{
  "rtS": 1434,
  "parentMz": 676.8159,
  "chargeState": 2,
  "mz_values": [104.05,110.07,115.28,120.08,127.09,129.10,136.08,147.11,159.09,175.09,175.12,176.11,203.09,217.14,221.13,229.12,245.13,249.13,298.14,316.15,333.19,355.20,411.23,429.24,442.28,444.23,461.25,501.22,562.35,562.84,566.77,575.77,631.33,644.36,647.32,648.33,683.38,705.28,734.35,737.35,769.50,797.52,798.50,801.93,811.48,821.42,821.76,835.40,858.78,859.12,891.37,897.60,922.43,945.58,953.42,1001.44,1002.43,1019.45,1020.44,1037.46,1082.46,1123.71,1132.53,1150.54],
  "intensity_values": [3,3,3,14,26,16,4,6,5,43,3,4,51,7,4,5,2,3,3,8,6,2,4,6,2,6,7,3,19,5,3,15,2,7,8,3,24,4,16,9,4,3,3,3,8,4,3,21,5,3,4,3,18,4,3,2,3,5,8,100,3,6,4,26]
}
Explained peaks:
mz,ion
147.11,y1 +K
333.19,y2 +W
461.25,y3 +Q
647.32,y5 +AD
734.35,y6 +S
835.40,y7 +T
922.43,y8 +S
1037.46,y9 +N(deam)
1150.54,y10 +I
575.77,y10²⁺
203.09,b2 +AM
129.10,y1-H2O
444.23,y3-NH3
1019.45,y9-H2O
1132.53,y10-H2O
566.77,y10-H2O²⁺
1002.43,b10-H2O
175.09,a2
217.14,internal MI-CO
229.12,internal IN(deam)
245.13,internal MI
298.14,internal IN(deam)S-H2O
316.15,internal IN(deam)S
104.05,imm(M)
159.09,imm(W)
Suggested sequence: AMIN(deam)STSADQWK
ID confidence: 0.99
Formula: C57H89N15O21S; Monoisotopic mass: 1351.6078 Da; Matched intensity: 63%; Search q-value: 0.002; Measured neutral mass: 1351.617 Da; Order taken from the database: A1-M2, A8-D9

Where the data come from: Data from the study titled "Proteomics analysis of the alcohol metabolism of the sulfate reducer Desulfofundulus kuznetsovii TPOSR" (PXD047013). The sample comes from Desulfofundulus sp. TPOSR. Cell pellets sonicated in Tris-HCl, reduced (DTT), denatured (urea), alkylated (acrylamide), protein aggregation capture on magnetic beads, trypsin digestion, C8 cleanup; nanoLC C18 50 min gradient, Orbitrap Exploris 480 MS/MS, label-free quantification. Experimental condition: strain: TPOSR (DSM 110707); genome: GCF_011393055.1; material: cells; treatment: lactate (20 mM) as electron donor; time: mid-exponential phase. The protein sample was treated with trypsin for digestion. The fragmentation method was HCD, and the measurements were made on Orbitrap Exploris 480.